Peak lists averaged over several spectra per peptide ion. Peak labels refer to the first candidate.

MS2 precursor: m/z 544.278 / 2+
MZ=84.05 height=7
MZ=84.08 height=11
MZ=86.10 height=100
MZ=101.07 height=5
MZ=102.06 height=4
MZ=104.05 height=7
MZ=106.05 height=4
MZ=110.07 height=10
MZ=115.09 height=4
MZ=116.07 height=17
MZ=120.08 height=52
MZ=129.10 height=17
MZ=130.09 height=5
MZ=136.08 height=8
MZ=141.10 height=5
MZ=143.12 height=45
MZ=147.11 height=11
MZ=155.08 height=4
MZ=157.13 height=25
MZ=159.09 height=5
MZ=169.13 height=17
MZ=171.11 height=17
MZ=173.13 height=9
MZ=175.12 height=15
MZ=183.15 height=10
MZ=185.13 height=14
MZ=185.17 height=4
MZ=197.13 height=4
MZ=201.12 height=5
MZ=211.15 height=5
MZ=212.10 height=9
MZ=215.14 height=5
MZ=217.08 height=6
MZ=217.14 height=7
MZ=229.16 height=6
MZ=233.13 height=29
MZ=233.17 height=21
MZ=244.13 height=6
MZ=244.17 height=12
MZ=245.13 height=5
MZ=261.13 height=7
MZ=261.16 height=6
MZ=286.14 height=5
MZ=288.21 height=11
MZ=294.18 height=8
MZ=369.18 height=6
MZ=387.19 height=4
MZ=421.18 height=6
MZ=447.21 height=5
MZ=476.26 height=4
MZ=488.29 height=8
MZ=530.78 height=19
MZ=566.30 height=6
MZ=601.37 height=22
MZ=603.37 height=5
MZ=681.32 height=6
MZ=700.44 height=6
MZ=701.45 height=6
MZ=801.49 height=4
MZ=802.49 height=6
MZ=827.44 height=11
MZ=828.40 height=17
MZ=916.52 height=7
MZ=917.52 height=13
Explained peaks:
ion	m/z
y(1)	147.11
y(2)	294.18
y(7)	827.44
b(2)	261.13
y(1)-H2O	129.10
y(1)-NH3	130.09
b(2)-CH4SO	197.13
a(2)	233.13
internal-SAFD	421.18
K-NH3 immonium	84.08
L/I immonium	86.10
M immonium	104.05
F immonium	120.08
Match: M[+15.9949]ISAFDIFK [0.90]
Chemical formula: C51H78N10O14S
Intensity explained: 36%
Bonds covered: 3 of 8
From protein: L-serine dehydratase TdcG (tdcG, P42630)
Location: 1-9
Species: Escherichia coli

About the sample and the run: Organism of origin: Escherichia coli. The data were collected using HCD fragmentation.